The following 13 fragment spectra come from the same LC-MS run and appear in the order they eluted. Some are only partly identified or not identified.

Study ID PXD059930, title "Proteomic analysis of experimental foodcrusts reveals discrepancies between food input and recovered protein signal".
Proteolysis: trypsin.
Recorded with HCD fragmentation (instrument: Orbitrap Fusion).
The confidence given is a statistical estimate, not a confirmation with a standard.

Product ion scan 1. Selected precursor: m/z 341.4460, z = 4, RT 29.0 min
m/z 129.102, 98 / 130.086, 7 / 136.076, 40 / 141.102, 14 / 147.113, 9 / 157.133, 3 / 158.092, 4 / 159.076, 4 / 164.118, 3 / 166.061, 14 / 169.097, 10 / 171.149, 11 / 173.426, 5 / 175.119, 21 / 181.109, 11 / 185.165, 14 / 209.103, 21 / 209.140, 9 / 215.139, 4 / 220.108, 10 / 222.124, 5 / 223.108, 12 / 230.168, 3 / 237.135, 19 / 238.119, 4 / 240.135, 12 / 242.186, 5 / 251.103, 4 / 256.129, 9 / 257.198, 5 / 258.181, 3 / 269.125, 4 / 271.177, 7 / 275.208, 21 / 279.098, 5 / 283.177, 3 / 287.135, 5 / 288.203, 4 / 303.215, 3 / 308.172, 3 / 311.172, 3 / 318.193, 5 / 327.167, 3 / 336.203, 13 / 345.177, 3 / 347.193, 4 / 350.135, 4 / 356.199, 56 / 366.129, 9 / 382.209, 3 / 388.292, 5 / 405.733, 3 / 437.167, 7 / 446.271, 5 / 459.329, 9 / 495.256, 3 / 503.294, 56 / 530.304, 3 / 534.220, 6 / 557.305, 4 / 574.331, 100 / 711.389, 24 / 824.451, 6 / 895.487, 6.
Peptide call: LEKPASYDAIKK
Certainty: probable, 90%
Calculated monoisotopic mass: 1361.7555 Da
Precursor error: -0.4 ppm
Residues whose order the peaks leave open: L1-P4, S6-D8
Peak labels:
- 129.10: y1-H2O
- 130.09: y1-NH3
- 136.08: immonium Y
- 147.11: y1
- 215.14: a2
- 230.17: y4^2
- 257.20: y2-H2O
- 258.18: y2-NH3
- 275.21: y2
- 388.29: y3
- 459.33: y4
- 824.45: y7
- 895.49: y8

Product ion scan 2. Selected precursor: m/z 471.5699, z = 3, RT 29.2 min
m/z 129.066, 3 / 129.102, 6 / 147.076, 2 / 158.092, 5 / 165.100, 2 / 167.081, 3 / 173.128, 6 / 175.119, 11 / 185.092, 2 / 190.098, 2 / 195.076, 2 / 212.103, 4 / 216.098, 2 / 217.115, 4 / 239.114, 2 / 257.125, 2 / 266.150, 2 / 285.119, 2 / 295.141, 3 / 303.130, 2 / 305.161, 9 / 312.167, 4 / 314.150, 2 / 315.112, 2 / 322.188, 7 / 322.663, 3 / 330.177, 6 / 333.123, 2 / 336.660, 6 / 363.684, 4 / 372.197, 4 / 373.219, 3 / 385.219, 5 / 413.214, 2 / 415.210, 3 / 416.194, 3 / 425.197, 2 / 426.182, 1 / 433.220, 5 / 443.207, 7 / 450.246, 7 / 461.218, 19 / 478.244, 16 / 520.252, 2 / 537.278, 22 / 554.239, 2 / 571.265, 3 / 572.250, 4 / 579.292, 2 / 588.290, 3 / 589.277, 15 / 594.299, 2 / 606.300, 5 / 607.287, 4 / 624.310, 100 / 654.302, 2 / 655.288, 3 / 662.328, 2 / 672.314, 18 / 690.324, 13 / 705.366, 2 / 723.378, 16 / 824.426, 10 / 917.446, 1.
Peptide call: KGGSMQTVSSQFR
Certainty: secure, 99%
Calculated monoisotopic mass: 1411.6878 Da
Precursor error: +0.1 ppm
Residues whose order the peaks leave open: K1-S4
Peak labels:
- 158.09: y1-NH3
- 175.12: y1
- 216.10: int SQ
- 217.12: y3-NH3^2
- 285.12: int SSQ-H2O
- 295.14: b6^2
- 303.13: int SSQ
- 305.16: y2-NH3
- 312.17: b4-H2O
- 322.19: y2
- 330.18: b4
- 333.12: int GGSM
- 336.66: b7-H2O^2
- 433.22: y3-NH3
- 443.21: b5-H2O
- 450.25: y3
- 461.22: b5
- 520.25: y4-NH3
- 537.28: y4
- 571.27: b6-H2O
- 572.25: b6-NH3
- 589.28: b6
- 606.30: y5-H2O
- 607.29: y5-NH3
- 624.31: y5
- 662.33: a7
- 672.31: b7-H2O
- 690.32: b7
- 705.37: y6-H2O
- 723.38: y6
- 824.43: y7

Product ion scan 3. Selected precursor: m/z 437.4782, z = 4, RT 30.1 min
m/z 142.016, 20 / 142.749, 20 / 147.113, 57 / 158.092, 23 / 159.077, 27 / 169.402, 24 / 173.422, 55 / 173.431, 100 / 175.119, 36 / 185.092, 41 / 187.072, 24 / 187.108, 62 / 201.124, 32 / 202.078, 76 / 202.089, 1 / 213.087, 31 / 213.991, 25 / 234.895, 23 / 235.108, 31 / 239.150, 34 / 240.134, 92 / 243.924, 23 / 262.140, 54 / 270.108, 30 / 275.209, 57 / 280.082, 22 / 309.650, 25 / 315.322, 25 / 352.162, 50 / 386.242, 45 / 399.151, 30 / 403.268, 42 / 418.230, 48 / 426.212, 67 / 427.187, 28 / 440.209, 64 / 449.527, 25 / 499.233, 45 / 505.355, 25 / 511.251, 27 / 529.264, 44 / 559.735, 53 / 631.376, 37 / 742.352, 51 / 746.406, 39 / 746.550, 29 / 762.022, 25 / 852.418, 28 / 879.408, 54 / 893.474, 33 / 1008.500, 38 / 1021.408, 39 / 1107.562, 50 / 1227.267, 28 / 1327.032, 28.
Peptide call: IPDGEKVDFDDIQKK
Certainty: secure, 99%
Calculated monoisotopic mass: 1745.8836 Da
Precursor error: +0.1 ppm
Residues whose order the peaks leave open: I1-K6, D11-I12
Peak labels:
- 147.11: y1
- 275.21: y2
- 386.24: y3-NH3
- 403.27: y3
- 631.38: y5
- 746.41: y6
- 893.47: y7
- 1008.50: y8
- 1107.56: y9

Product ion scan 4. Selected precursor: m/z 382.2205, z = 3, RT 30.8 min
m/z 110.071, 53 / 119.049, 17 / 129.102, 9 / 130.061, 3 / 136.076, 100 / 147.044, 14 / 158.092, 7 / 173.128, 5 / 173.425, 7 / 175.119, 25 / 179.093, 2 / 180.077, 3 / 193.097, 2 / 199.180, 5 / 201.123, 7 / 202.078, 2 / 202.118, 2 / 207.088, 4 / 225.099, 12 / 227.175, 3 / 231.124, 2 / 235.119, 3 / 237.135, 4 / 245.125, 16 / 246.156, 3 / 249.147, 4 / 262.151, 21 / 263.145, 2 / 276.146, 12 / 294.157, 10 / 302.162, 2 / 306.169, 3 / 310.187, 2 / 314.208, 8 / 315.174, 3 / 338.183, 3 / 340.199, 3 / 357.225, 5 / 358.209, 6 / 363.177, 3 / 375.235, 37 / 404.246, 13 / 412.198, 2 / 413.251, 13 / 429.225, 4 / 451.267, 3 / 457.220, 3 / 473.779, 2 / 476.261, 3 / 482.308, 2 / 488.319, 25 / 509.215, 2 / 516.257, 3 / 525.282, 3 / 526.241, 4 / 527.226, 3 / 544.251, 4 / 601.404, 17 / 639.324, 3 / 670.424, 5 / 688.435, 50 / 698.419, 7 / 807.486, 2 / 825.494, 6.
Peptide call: YGVHSLIISR
Certainty: secure, 99%
Calculated monoisotopic mass: 1143.6400 Da
Precursor error: -0.3 ppm
Residues whose order the peaks leave open: Y1-V3
Peak labels:
- 110.07: immonium H
- 136.08: immonium Y
- 158.09: y1-NH3
- 173.13: int SL-CO
- 175.12: y1
- 193.10: a2
- 199.18: int LI-CO
- 201.12: int SL
- 207.09: int HS-H2O
- 225.10: int HS
- 227.18: int LI
- 237.14: int VH
- 245.13: y2-NH3
- 262.15: y2
- 294.16: int GVH
- 314.21: int SLI
- 338.18: int HSL
- 357.23: y3-H2O
- 358.21: y3-NH3
- 375.24: y3
- 404.25: y7-H2O^2
- 413.25: y7^2
- 429.23: a4
- 451.27: int HSLI
- 457.22: b4
- 488.32: y4
- 516.26: a5
- 526.24: b5-H2O
- 544.25: b5
- 601.40: y5
- 639.32: b6-H2O
- 670.42: y6-H2O
- 688.44: y6
- 807.49: y7-H2O
- 825.49: y7

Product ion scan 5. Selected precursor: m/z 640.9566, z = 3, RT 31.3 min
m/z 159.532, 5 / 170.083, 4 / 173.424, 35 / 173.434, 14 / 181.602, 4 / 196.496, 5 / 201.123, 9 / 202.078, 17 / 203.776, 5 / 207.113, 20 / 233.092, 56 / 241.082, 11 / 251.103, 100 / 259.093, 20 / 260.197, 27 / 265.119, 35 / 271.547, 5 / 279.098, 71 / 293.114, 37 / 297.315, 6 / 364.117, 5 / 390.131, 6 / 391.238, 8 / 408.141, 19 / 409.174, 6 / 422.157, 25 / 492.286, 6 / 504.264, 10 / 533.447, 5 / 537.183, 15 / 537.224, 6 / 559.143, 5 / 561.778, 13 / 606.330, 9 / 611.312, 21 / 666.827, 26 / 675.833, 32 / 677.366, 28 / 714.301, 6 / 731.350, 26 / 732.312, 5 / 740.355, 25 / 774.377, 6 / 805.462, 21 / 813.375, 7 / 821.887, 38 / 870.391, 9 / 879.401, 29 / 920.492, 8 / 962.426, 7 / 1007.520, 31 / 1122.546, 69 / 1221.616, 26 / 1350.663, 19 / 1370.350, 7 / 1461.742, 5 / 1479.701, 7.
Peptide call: YDYEEVDSDKANTMIK
Certainty: secure, 99%
Calculated monoisotopic mass: 1919.8459 Da
Precursor error: +1.1 ppm
Residues whose order the peaks leave open: I15-K16
Peak labels:
- 241.08: int EE-H2O
- 251.10: a2
- 259.09: int EE
- 260.20: y2
- 265.12: int YE-CO
- 279.10: b2
- 293.11: int YE
- 390.13: int DYE-H2O
- 391.24: y3
- 408.14: int DYE
- 422.16: int YEE
- 492.29: y4
- 504.26: y9^2
- 537.18: int DYEE
- 561.78: y10^2
- 606.33: y5
- 611.31: y11^2
- 666.83: y12-H2O^2
- 675.83: y12^2
- 677.37: y6
- 731.35: y13-H2O^2
- 740.36: y13^2
- 805.46: y7
- 813.38: y14-NH3^2
- 821.89: y14^2
- 870.39: y15-H2O^2
- 879.40: y15^2
- 920.49: y8
- 1007.52: y9
- 1122.55: y10
- 1221.62: y11
- 1350.66: y12
- 1479.70: y13

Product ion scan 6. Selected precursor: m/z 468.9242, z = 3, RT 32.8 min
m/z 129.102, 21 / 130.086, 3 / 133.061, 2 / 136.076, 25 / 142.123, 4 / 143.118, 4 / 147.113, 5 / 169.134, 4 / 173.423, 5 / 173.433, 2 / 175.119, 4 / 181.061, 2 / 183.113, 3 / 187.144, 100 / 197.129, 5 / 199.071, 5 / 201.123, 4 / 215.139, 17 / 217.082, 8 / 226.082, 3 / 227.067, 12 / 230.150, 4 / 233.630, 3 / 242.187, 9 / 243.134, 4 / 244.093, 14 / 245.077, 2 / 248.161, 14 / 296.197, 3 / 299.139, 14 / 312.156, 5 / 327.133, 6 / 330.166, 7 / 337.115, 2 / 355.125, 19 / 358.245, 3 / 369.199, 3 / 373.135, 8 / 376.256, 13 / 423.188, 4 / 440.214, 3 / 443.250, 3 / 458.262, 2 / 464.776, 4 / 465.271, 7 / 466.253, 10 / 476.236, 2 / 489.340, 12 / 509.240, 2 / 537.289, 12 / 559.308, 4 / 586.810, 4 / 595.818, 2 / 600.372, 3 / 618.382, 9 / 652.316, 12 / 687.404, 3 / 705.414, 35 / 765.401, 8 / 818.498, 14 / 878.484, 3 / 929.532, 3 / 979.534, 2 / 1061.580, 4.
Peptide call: TLEDQLSELKTK
Certainty: uncertain, 50%
Lower-ranked matches: TLEDQLSEIKTK, uncertain, 50%
Peak labels (first sequence):
- 129.10: y1-H2O
- 130.09: y1-NH3
- 147.11: y1
- 183.11: int LS-H2O
- 187.14: a2
- 197.13: b2-H2O
- 199.07: int SE-H2O
- 201.12: int LS
- 215.14: b2
- 217.08: int SE
- 227.07: int ED-H2O
- 230.15: y2-H2O
- 242.19: int LK
- 243.13: int LE
- 244.09: int DQ
- 245.08: int ED
- 248.16: y2
- 312.16: int LSE-H2O
- 330.17: int LSE
- 355.13: int EDQ-H2O
- 358.25: y3-H2O
- 373.14: int EDQ
- 376.26: y3
- 443.25: int LSEL
- 458.26: int SELK
- 464.78: y8-H2O^2
- 465.27: y8-NH3^2
- 489.34: y4
- 586.81: y10-H2O^2
- 595.82: y10^2
- 600.37: y5-H2O
- 618.38: y5
- 687.40: y6-H2O
- 705.41: y6
- 818.50: y7
- 929.53: y8-NH3
- 1061.58: y9

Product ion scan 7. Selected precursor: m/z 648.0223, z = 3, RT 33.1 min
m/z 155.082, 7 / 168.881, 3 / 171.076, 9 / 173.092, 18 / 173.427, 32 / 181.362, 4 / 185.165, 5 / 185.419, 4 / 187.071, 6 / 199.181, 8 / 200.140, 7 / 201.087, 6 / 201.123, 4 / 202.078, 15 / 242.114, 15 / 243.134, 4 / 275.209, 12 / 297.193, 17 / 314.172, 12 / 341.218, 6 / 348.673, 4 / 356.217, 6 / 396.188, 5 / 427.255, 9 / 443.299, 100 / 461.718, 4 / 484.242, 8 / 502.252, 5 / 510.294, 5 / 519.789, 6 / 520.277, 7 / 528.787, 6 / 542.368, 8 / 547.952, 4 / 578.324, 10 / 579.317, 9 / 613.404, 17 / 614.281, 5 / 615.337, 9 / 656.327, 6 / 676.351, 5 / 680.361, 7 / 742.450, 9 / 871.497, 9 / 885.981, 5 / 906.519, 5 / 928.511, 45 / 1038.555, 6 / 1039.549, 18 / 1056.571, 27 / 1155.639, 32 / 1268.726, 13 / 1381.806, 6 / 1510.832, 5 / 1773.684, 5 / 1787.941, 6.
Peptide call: ATSTAELLVQGEEAVPAKK
Certainty: secure, 99%
Calculated monoisotopic mass: 1941.0419 Da
Precursor error: +1.6 ppm
Residues whose order the peaks leave open: A1-T2, S3-E6, P16-A17
Peak labels:
- 155.08: b2-H2O
- 173.09: b2
- 187.07: int GE
- 200.14: int AK
- 201.09: int AE
- 242.11: b3-H2O
- 243.13: int EL
- 275.21: y2
- 297.19: int PAK
- 314.17: int AEL
- 341.22: int LVQ
- 356.22: int ELL
- 427.26: int AELL
- 443.30: y4
- 519.79: y10-H2O^2
- 520.28: y10-NH3^2
- 528.79: y10^2
- 542.37: y5
- 578.32: y11^2
- 613.40: y6
- 656.33: b7-H2O
- 742.45: y7
- 871.50: y8
- 928.51: y9
- 1038.56: y10-H2O
- 1039.55: y10-NH3
- 1056.57: y10
- 1155.64: y11
- 1268.73: y12
- 1381.81: y13

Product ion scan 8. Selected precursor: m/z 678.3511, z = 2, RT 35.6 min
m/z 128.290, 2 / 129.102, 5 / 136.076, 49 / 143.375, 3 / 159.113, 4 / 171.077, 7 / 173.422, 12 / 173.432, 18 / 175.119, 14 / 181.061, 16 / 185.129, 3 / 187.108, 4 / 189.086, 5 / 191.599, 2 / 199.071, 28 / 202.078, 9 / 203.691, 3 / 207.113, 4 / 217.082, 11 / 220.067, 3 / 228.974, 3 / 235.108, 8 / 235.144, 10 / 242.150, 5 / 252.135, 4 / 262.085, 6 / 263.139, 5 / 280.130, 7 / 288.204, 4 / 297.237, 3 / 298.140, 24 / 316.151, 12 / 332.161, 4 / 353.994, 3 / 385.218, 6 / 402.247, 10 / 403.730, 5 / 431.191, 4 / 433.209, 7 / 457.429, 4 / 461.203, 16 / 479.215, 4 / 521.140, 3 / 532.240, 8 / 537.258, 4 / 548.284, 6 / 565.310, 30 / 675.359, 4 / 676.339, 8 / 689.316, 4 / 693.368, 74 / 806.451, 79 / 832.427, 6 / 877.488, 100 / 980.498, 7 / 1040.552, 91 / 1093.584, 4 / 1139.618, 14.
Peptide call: ESVYAIQYNIR
Certainty: secure, 99%
Calculated monoisotopic mass: 1354.6881 Da
Precursor error: -0.3 ppm
Residues whose order the peaks leave open: E1-S2
Peak labels:
- 136.08: immonium Y
- 159.11: int SV-CO
- 175.12: y1
- 185.13: int AI
- 187.11: int SV
- 189.09: a2
- 199.07: b2-H2O
- 207.11: int YA-CO
- 217.08: b2
- 235.11: int YA
- 235.14: int VY-CO
- 242.15: int IQ
- 263.14: int VY
- 288.20: y2
- 298.14: b3-H2O
- 316.15: b3
- 385.22: y3-NH3
- 402.25: y3
- 403.73: y6^2
- 461.20: b4-H2O
- 479.22: b4
- 532.24: b5-H2O
- 548.28: y4-NH3
- 565.31: y4
- 676.34: y5-NH3
- 693.37: y5
- 806.45: y6
- 877.49: y7
- 1040.55: y8
- 1139.62: y9

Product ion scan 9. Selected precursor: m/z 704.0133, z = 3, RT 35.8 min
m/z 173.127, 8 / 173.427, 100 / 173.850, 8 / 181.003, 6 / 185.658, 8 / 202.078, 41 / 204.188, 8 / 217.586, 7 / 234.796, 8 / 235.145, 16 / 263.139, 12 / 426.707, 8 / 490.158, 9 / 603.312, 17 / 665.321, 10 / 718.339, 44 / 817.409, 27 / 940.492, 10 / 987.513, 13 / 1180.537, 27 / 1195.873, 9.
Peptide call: VYFVHEGYQGLVDGGDNIK
Certainty: probable, 90%
Calculated monoisotopic mass: 2109.0167 Da
Precursor error: +0.6 ppm
Residues whose order the peaks leave open: V1-Y2, F3-Q9, G14-K19
Peak labels:
- 235.15: a2
- 263.14: b2
- 603.31: y6
- 718.34: y7
- 817.41: y8
- 987.51: y10
- 1180.54: b10

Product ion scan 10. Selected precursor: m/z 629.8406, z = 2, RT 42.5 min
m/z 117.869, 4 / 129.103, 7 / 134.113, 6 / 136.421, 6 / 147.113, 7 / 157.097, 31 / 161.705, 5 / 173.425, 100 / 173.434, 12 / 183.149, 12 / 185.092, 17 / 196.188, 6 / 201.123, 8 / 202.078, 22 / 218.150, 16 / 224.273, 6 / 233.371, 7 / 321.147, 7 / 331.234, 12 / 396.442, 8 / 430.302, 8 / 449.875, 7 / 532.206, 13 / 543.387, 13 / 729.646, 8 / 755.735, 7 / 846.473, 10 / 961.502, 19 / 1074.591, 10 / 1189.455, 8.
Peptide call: SPLDGMDIVLAK
Certainty: secure, 99%
Calculated monoisotopic mass: 1257.6639 Da
Precursor error: +2.2 ppm
Protein's organism: Salmo salar
Residues whose order the peaks leave open: S1-P2, G5-D7
Peak labels:
- 129.10: y1-H2O
- 147.11: y1
- 157.10: a2
- 185.09: b2
- 201.12: y2-NH3
- 218.15: y2
- 331.23: y3
- 430.30: y4
- 543.39: y5
- 846.47: y8
- 961.50: y9
- 1074.59: y10

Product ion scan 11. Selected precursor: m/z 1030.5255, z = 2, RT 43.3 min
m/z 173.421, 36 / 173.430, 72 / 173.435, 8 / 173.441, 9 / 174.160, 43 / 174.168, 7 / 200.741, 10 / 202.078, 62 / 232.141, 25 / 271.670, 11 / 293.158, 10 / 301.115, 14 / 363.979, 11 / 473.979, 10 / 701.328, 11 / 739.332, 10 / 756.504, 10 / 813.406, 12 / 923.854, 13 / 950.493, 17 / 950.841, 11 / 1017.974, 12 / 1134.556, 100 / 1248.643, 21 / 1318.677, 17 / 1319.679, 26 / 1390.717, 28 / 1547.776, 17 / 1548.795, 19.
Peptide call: DGQVLSAAALPGAQISFSDGR
Certainty: probable, 90%
Calculated monoisotopic mass: 2059.0334 Da
Precursor error: +1.5 ppm
Residues whose order the peaks leave open: D1-Q3, V4-L5, S6-A8, P11-D19, G20-R21
Peak labels:
- 232.14: y2
- 301.12: b3
- 813.41: b9
- 1134.56: y11
- 1318.68: y13
- 1319.68: y13 iso1
- 1547.78: y16

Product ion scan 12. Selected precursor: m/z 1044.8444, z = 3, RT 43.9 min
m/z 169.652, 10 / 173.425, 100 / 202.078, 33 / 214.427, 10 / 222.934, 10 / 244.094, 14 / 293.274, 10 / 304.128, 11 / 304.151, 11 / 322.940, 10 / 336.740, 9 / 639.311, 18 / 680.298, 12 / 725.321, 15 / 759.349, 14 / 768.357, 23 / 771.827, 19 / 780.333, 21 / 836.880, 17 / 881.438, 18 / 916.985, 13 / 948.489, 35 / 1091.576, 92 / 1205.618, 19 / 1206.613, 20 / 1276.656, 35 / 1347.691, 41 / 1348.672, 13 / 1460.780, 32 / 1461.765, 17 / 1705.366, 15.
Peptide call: EADPNKM[Oxidation]QGSLEDQIIAANPLLESYGNAK
Certainty: probable, 90%
Calculated monoisotopic mass: 3131.5081 Da
Precursor error: +1.0 ppm
Residues whose order the peaks leave open: E1-Q14, P20-L21, S24-K29
Peak labels:
- 244.09: int DQ
- 639.31: y6
- 768.36: y7
- 771.83: b14-NH3^2
- 780.33: b14^2
- 836.88: b15^2
- 881.44: y8
- 1091.58: y10
- 1205.62: y11
- 1206.61: y11 iso1
- 1276.66: y12
- 1347.69: y13
- 1460.78: y14

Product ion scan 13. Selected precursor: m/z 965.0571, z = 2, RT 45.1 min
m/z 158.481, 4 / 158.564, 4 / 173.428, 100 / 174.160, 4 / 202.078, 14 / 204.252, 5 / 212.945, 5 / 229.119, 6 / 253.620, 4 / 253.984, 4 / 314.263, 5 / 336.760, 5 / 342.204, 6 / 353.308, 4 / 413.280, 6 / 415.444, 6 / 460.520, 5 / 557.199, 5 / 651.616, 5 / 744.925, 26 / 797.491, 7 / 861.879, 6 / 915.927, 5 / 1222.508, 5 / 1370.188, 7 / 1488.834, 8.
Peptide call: VELVPPSPAEIPQAIAGIK
Certainty: uncertain, 60%
Lower-ranked matches: another sequence or form, uncertain, 40%
Peak labels:
- 229.12: b2
- 342.20: b3
- 744.93: y15^2
- 797.49: y8
- 1488.83: y15